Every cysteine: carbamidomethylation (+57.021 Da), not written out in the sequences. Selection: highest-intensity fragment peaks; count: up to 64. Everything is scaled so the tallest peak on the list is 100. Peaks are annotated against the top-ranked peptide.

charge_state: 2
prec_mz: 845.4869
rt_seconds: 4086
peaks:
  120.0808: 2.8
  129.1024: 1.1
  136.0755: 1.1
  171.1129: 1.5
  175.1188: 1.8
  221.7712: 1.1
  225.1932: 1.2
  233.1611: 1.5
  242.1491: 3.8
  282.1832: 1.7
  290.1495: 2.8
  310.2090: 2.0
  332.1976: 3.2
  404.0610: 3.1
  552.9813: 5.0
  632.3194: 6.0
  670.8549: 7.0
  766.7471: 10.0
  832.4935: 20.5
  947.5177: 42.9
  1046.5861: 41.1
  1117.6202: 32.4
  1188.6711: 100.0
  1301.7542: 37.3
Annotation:
120.0808,immonium F
171.1129,b(2)
175.1188,y(1)
242.1491,b(3)
290.1495,internal AAF
332.1976,internal AFL
832.4935,y(7)
947.5177,y(8)
1046.5861,y(9)
1117.6202,y(10)
1188.6711,y(11)
1301.7542,y(12)
Possible peptides:
- VAAFLAAVDAVFLNLR, probability 99%
PTMs: none
Molecular formula: C80H128N20O20
Precursor error: -1.3 ppm
Matched intensity: 88%
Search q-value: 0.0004
Precursor neutral mass: 1688.959 Da
Order not fixed by the main ion series: V1-A2, A10-L15

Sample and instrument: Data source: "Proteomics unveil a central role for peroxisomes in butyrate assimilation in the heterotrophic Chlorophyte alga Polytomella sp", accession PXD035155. The specimen is from Polytomella sp. SAG 198.80. Sample conditions: strain: SAG 198.80; material: cells; medium: HBP medium with butyrate (1 gC/L); time: exponential growth phase. Proteins were cut into peptides with trypsin. Tandem mass spectra were obtained on Q Exactive HF.